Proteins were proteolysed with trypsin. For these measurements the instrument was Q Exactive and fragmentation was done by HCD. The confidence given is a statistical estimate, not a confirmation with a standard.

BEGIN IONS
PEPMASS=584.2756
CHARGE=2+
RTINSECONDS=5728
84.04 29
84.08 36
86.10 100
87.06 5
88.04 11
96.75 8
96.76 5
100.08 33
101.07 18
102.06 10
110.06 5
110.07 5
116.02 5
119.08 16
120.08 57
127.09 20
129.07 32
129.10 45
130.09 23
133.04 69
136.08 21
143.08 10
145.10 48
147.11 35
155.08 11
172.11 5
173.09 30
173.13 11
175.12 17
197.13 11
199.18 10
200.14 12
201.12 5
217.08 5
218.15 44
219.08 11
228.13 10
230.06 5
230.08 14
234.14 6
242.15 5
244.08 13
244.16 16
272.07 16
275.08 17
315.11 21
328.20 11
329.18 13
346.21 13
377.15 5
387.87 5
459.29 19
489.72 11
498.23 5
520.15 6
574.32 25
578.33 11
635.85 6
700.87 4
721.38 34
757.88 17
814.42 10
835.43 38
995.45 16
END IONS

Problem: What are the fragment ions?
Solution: y1 +K = 147.11 | y2 +A = 218.15 | y3 +Q = 346.21 | y4 +L = 459.29 | y5 +D = 574.32 | y6 +F = 721.38 | y7 +N = 835.43 | y8 +C(cam) = 995.45 | y8++ = 498.23 | b2 +AT = 173.09 | y1-H2O = 129.10 | y1-NH3 = 130.09 | y2-H2O = 200.14 | y2-NH3 = 201.12 | y3-H2O = 328.20 | y3-NH3 = 329.18 | y8-NH3++ = 489.72 | b2-H2O = 155.08 | b3-H2O = 315.11 | a2 = 145.10 | int(LQ) = 242.15 | int(C(cam)N) = 275.08 | imm. Q-NH3 = 84.04 | imm. K-NH3 = 84.08 | imm. L/I = 86.10 | imm. N = 87.06 | imm. D = 88.04 | imm. Q = 101.07 | imm. F = 120.08 | imm. C(cam) = 133.04

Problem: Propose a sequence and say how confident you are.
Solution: ATC(cam)NFDLQAK (confidence 99%)